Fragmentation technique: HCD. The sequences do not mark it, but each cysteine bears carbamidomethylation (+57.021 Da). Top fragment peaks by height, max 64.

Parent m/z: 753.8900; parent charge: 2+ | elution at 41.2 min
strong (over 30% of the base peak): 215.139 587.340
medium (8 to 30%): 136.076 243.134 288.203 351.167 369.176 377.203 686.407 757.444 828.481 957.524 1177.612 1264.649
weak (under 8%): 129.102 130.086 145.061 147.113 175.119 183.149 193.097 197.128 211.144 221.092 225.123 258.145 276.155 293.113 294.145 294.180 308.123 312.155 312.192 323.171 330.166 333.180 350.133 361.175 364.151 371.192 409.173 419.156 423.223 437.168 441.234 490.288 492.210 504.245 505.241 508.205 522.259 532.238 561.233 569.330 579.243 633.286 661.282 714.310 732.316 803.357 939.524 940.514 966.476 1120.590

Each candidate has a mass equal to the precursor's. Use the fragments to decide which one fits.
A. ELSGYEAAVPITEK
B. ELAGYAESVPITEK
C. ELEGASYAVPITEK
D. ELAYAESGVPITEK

Answer: A

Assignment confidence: secure, 99%
Fragment matches: 147.113 is y1+, 276.155 is y2+, 377.203 is y3+, 490.288 is y4+, 587.340 is y5+, 686.407 is y6+, 757.444 is y7+, 828.481 is y8+, 957.524 is y9+, 1120.590 is y10+, 1177.612 is y11+, 1264.649 is y12+, 243.134 is b2+, 330.166 is b3+, 129.102 is y1-H2O+, 130.086 is y1-NH3+, 258.145 is y2-H2O+, 569.330 is y5-H2O+, 939.524 is y9-H2O+, 225.123 is b2-H2O+, 312.155 is b3-H2O+, 369.176 is b4-H2O+, 532.238 is b5-H2O+, 661.282 is b6-H2O+, 732.316 is b7-H2O+, 803.357 is b8-H2O+, 215.139 is a2+, 145.061 is int(SG), 183.149 is int(PI-CO), 193.097 is int(GY-CO), 197.128 is int(VP), 211.144 is int(PI), 221.092 is int(GY), 293.113 is int(YE), 294.180 is int(PIT-H2O), 308.123 is int(SGY), 312.192 is int(PIT), 350.133 is int(GYE), 364.151 is int(YEA), 371.192 is int(EAAV), 437.168 is int(SGYE), 441.234 is int(PITE), 136.076 is Y immonium